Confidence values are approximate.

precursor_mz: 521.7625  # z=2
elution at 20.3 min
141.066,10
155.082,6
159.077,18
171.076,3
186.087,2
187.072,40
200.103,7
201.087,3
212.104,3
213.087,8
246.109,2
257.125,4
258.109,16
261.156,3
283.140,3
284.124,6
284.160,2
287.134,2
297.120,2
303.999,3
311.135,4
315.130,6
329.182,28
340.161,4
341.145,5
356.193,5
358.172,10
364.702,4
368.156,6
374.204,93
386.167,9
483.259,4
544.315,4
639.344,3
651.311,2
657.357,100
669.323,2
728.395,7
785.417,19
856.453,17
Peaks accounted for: y3 +GGK at 261.16, y4 +P(ox) at 374.20, y6 +GI at 544.32, y7 +P(ox) at 657.36, y7^2+ at 329.18, y8 +A at 728.40, y8^2+ at 364.70, y9 +G at 785.42, y10 +A at 856.45, b2 +GE at 187.07, b3 +A at 258.11, b4 +G at 315.13, b5 +A at 386.17, b8 +P(ox)GI at 669.32, y4-H2O at 356.19, b4-H2O at 297.12, b5-H2O at 368.16, b8-H2O at 651.31, a2 at 159.08, a4 at 287.13, a5 at 358.17, int P(ox)G at 171.08, int AGA at 200.10, int EA at 201.09, int P(ox)GI at 284.16
Possible peptides:
#1 GEAGAP(ox)GIP(ox)GGK, probability 90%
Modified residues: oxidation on P6 and oxidation on P9
Molecular formula: C43H71N13O17
Precursor error: +1.3 ppm
Explained intensity: 86%
Bond coverage: 7 of 11
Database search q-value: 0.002
Protein match: Collagen alpha-1(III) chain (COL3A1, P04258)
Species: Bos taurus
Precursor neutral mass: 1041.510 Da
Order not fixed by the main ion series: G1-E2, G7-I8, G10-K12

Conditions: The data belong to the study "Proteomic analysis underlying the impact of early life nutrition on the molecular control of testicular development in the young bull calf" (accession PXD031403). Source organism: Bos taurus. Testis tissue homogenized, digested with PreOmics iST kit; label-free DDA on Q Exactive HF-X with M-Class UPLC, C18 column, 85 min gradient. Sample details: material: testes parenchyma. The peptides come from proteins digested with trypsin. These are HCD spectra.